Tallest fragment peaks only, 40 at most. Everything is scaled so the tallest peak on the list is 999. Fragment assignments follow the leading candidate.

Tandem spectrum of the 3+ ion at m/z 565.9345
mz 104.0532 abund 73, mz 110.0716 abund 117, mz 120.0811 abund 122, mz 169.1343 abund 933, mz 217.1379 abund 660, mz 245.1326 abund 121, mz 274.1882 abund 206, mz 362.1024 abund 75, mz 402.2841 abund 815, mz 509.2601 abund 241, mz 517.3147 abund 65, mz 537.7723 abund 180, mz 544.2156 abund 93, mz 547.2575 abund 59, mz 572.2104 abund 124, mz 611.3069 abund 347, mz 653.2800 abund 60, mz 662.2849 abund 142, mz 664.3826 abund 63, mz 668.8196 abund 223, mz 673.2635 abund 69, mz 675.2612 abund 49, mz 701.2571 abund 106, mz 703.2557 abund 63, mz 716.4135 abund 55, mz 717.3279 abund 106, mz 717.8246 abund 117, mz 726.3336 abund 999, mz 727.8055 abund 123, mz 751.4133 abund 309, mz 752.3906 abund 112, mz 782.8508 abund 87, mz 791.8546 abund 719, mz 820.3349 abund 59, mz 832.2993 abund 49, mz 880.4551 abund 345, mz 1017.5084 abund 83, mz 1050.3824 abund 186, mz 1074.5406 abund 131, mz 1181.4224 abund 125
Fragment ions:
402.2841  y3 +VRK
517.3147  y4 +D
664.3826  y5 +F
751.4133  y6 +S
880.4551  y7 +E
1017.5084  y8 +H
509.2601  y8++
1074.5406  y9 +G
537.7723  y9++
611.3069  y10++ +F
668.8196  y11++ +D
726.3336  y12++ +D
791.8546  y13++ +M
245.1326  b2 +LM
717.3279  y12-H2O++
717.8246  y12-NH3++
782.8508  y13-H2O++
217.1379  a2
362.1024  int MDD
104.0532  Imm-M
110.0716  Imm-H
120.0811  Imm-F
Peptide candidates: {"LMDDFGHESFDVRK": "very strong, 99%"}
Chemical formula: C74H110N20O24S; Theoretical neutral mass: 1694.7723 Da; Source protein: DUF2193 domain-containing protein (MMP0961, Q6LYM9); Location: 224-237; Order taken from the database: V12-K14

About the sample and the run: Organisms in this study: Nitratidesulfovibrio vulgaris str. Hildenborough and Methanococcus maripaludis S2. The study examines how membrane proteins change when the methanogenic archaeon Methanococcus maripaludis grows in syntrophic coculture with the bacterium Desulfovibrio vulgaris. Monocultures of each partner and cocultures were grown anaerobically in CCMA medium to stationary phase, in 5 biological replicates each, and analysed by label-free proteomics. Sample details: material: whole cells; medium: CCMA medium, anaerobic, 37 °C; time: stationary phase. Enzyme used for proteolysis: trypsin. The peptide ions were fragmented by HCD; the mass spectrometer was Orbitrap Exploris 480.